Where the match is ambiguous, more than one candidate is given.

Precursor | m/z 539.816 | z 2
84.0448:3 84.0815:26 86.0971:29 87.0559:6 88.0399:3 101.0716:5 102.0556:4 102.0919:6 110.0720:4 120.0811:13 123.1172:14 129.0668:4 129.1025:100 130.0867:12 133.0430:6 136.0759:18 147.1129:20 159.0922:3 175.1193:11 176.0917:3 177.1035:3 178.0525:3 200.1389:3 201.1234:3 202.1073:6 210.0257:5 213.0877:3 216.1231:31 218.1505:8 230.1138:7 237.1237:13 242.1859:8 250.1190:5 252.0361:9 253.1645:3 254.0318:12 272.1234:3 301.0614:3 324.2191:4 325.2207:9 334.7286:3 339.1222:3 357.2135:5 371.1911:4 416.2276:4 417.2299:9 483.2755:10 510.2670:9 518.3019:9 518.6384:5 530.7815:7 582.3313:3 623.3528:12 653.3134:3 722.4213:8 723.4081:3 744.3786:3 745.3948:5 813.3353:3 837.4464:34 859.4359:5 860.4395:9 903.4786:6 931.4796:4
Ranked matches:
#1 LKDVIFTSR [0.99]
Theoretical neutral mass: 1077.6182 Da; Intensity explained: 28%; Backbone bonds with an ion: 6 of 8; Protein: U6 snRNA-associated Sm-like protein LSm4 (LSm4, D7G8J7); Location: 40-48; Protein's organism: Ectocarpus siliculosus; Precursor neutral mass: 1077.617 Da
Assignments:
84.0448 3 none
84.0815 26 imm(K-NH3)
86.0971 29 imm(L/I)
87.0559 6 none
88.0399 3 imm(D)
101.0716 5 none
102.0556 4 none
102.0919 6 none
110.0720 4 none
120.0811 13 imm(F)
123.1172 14 none
129.0668 4 none
129.1025 100 none
130.0867 12 none
133.0430 6 none
136.0759 18 none
147.1129 20 none
159.0922 3 none
175.1193 11 y1+
176.0917 3 none
177.1035 3 none
178.0525 3 none
200.1389 3 none
201.1234 3 none
202.1073 6 none
210.0257 5 none
213.0877 3 none
216.1231 31 none
218.1505 8 none
230.1138 7 none
237.1237 13 none
242.1859 8 b2+
250.1190 5 none
252.0361 9 none
253.1645 3 none
254.0318 12 none
272.1234 3 none
301.0614 3 none
324.2191 4 none
325.2207 9 none
334.7286 3 none
339.1222 3 none
357.2135 5 b3+
371.1911 4 none
416.2276 4 none
417.2299 9 none
483.2755 10 y8++
510.2670 9 y4+
518.3019 9 none
518.6384 5 none
530.7815 7 none
582.3313 3 none
623.3528 12 y5+
653.3134 3 none
722.4213 8 y6+
723.4081 3 none
744.3786 3 none
745.3948 5 none
813.3353 3 none
837.4464 34 y7+
859.4359 5 none
860.4395 9 none
903.4786 6 none
931.4796 4 none

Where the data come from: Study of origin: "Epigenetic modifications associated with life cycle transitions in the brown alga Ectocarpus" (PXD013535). Species of origin: Ectocarpus siliculosus. Conditions of this sample: strain: Ec32; material: histones from isolated nuclei; extract: acid-extracted histones, SDS-PAGE gel band, protease digest. Cleaved with trypsin. MS instrument: Q Exactive HF-X | fragmentation: HCD.